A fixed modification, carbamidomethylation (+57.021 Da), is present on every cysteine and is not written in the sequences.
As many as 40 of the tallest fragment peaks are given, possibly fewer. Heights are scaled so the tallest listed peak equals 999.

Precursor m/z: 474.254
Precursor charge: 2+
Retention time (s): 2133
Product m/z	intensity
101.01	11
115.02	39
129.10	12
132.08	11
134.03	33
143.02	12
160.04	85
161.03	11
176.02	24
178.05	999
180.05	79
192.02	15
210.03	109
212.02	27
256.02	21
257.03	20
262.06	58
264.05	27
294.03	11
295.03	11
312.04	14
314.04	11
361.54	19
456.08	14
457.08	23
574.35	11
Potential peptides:
#1 NQMVTNLK, tentative, 60%
Fragment ions:
y5 574.35
y1-H2O 129.10

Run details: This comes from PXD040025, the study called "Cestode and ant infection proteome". In terms of species, the sample is from Temnothorax nylanderi. Digestion of the proteins employed trypsin. Fragmentation was carried out by HCD, with Q Exactive HF as the instrument.